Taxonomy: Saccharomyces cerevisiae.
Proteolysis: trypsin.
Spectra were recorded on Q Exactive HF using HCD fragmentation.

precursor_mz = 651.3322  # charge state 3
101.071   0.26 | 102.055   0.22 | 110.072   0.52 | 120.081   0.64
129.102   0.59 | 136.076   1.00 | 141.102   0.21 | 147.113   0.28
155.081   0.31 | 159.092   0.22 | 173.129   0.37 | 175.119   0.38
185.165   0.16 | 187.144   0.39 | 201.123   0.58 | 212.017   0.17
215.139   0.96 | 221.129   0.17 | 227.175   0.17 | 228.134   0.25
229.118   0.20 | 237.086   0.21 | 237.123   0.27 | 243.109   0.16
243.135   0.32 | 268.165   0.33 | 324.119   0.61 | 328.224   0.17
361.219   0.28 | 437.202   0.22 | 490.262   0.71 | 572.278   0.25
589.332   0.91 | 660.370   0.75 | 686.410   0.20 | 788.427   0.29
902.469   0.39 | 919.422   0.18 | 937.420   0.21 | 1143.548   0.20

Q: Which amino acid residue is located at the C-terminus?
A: Residue: arginine (R).

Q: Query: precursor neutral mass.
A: In daltons, 1950.975, from (m/z − 1.00728) × 3.

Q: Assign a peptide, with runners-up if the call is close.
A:
1. SKNDLESYLNQAVEVSR	90%

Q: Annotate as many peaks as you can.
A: 175.119 is y1 +R, 361.219 is y3 +VS, 490.262 is y4 +E, 589.332 is y5 +V, 660.370 is y6 +A, 788.427 is y7 +Q, 902.469 is y8 +N, 937.420 is b8, 237.123 is y4-17(2+), 919.422 is b8-18, 101.071 is Q immonium, 102.055 is E immonium, 136.076 is Y immonium